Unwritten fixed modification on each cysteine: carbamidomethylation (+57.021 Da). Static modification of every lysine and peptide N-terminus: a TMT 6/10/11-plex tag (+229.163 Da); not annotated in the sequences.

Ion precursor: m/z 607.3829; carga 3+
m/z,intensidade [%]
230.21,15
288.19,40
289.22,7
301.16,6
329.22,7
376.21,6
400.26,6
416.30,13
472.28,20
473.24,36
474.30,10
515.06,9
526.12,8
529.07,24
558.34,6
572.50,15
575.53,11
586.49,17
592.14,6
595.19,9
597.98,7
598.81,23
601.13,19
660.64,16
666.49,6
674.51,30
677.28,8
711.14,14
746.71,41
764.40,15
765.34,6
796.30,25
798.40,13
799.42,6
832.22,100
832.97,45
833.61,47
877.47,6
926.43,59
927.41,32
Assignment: VAWKISGFPK
Match confidence: 0.75
Could also be: VAWKLSGFPK (confidence 0.25)
Observed mass: 1819.127 Da
What each peak is under the best match:
- y1, 376.21
- y2, 473.24
- y4, 677.28
- y5, 764.40
- y6, 877.47
- y8(2+), 711.14
- y9(2+), 746.71
- b1, 329.22
- b2, 400.26
- b3, 586.49
- b4(2+), 472.28
- b5(2+), 529.07
- b6(2+), 572.50
- b7(2+), 601.13
- b8(2+), 674.51
- a1, 301.16
- a3, 558.34
- y2+i, 474.30
- y5+i, 765.34

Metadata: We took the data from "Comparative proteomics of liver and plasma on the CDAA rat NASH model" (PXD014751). Origin (species): Rattus norvegicus. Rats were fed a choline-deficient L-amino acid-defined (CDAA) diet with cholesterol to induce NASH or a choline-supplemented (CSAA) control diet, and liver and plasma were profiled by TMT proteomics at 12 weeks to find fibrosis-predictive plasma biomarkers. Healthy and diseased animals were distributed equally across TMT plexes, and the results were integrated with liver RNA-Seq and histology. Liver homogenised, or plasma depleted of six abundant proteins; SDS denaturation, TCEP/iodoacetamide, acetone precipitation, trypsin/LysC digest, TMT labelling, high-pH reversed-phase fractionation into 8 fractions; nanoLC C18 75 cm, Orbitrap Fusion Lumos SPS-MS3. Sample conditions: strain: Han Wistar (RjHan:WI); time: 12 weeks on diet; diet: CDAA and CSAA animals mixed in one TMT plex. Proteolysis was carried out with trypsin. Recorded with CID fragmentation (instrument: Orbitrap Fusion Lumos). Fragment m/z values are accurate only to about 0.5.